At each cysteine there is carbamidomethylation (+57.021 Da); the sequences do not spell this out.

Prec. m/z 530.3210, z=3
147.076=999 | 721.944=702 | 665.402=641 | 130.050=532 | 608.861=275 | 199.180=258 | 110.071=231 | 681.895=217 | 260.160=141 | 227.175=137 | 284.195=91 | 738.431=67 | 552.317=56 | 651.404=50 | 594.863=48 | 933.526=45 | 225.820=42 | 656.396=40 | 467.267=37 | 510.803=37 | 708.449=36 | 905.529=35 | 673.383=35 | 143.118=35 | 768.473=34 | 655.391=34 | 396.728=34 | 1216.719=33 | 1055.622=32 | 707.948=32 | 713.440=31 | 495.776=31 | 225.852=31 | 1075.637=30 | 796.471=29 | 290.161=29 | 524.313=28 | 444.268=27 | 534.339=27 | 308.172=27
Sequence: LLGIHTQTRPVIIQ
Conf.: 99%
PTMs: none | Formula: C72H125N21O19 | Calculated mass: 1587.9461 Da | Mass error: -3.1 ppm | Share of listed intensity explained: 86% | Bond coverage: 8 of 13 | Protein match: SWI/SNF-related matrix-associated actin-dependent regulator of chromatin subfamily D member 1 (SMARCD1, Q96GM5) | Peptide ends: one end was not made by the enzyme | Stretches of unproven order: I4-H5, T6-R9, P10-V11
Identified fragments: y1 (147.076) | y2 (260.160) | y9 (1055.622) | y12²⁺ (681.895) | y13²⁺ (738.431) | b2 (227.175) | b3 (284.195) | b5 (534.339) | b9²⁺ (510.803) | b11 (1216.719) | b11²⁺ (608.861) | b12²⁺ (665.402) | b13²⁺ (721.944) | y1-NH3 (130.050) | y12-NH3²⁺ (673.383) | b12-H2O²⁺ (656.396) | a2 (199.180) | parent-H2O³⁺ (524.313) | internal GIH (308.172) | imm(H) (110.071)

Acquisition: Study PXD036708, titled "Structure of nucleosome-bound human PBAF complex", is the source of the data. Species: Homo sapiens. Experimental condition: strain: Expi293F; material: purified recombinant PBAF complex bound to acetylated nucleosome; treatment: DSS cross-linking with ADP-BeF3. The sample was digested using trypsin. Measured on Q Exactive (HCD).